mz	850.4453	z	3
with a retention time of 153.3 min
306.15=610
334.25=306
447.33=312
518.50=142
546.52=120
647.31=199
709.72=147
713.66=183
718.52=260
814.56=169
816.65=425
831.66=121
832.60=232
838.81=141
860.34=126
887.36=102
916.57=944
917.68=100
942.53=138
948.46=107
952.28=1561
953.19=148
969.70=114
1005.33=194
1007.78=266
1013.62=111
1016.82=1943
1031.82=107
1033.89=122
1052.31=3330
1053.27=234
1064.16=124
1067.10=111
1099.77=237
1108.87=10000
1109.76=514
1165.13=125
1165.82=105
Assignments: 816.65 = y15^2, 916.57 = y17^2, 952.28 = y18^2, 1016.82 = y19^2, 1052.31 = y20^2, 1108.87 = y21^2, 334.25 = b2, 447.33 = b3, 718.52 = b6, 1007.78 = y19-H2O^2, 1099.77 = y21-H2O^2, 306.15 = a2
First choice: (+57.02)-YIIAEALSDAVAEALDWDKASIK - 40%

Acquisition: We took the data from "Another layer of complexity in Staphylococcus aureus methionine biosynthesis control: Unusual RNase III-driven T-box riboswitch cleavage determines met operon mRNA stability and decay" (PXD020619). Source species: Staphylococcus aureus subsp. aureus str. Newman. The enzyme used for digestion was trypsin. Method used for fragmentation: CID. Fragment m/z values are accurate only to about 0.5.